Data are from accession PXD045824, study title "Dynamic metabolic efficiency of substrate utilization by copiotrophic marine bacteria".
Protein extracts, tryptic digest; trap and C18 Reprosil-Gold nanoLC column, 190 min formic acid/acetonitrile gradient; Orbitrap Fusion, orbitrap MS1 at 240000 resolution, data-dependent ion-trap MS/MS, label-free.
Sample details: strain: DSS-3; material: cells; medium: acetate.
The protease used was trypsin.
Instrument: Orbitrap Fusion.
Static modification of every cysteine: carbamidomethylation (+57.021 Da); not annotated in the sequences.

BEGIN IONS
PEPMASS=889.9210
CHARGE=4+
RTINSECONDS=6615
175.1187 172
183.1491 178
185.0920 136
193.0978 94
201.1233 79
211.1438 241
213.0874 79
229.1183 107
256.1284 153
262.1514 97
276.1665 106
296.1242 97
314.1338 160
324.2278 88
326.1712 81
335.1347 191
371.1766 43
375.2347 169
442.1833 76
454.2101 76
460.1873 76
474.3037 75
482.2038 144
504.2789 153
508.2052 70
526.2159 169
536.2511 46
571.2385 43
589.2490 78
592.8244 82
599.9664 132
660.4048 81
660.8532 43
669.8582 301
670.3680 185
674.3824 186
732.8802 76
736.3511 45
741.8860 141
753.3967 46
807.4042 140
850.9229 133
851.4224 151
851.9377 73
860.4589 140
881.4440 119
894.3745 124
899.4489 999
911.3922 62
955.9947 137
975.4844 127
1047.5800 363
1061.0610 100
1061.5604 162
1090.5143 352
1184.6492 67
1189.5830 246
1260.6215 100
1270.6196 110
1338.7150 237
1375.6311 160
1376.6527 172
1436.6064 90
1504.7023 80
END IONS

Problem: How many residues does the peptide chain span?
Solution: It has 35 residues.

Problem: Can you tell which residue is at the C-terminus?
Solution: The residue is arginine (R).

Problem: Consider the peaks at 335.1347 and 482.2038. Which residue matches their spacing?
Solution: The distance between the peaks is 147.0691, which fits the residue mass of phenylalanine (F), 147.0684.

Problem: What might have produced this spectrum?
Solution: GYNFVDNTPDPTDPLLPSMGSPGHGTGTASVVISR [90%]

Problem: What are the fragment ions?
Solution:
175.1187 y1
262.1514 y2
375.2347 y3
474.3037 y4
660.4048 y6
1047.5800 y11
1184.6492 y12
592.8244 y12²⁺
1338.7150 y14
669.8582 y14²⁺
741.8860 y16²⁺
807.4042 y17²⁺
850.9229 y18²⁺
899.4489 y19²⁺
599.9664 y19³⁺
955.9947 y20²⁺
1061.0610 y22²⁺
335.1347 b3
482.2038 b4
911.3922 b8
1436.6064 b13
660.8532 y14-H2O²⁺
732.8802 y16-H2O²⁺
193.0978 a2
454.2101 a4
183.1491 internal PL-CO
185.0920 internal PS
201.1233 internal IS
211.1438 internal PL
213.0874 internal PD
296.1242 internal TPD-H2O
314.1338 internal TPD
324.2278 internal PLL
326.1712 internal DPL
460.1873 internal PSMGS
526.2159 internal PDPTD
851.4224 y18²⁺ M+1
1061.5604 y22²⁺ M+1

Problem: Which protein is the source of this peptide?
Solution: Serine protease, subtilase family (SPOA0205, Q5LL24, Ruegeria pomeroyi), residues 184 to 218.

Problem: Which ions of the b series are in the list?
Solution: b3, b4, b8 and b13.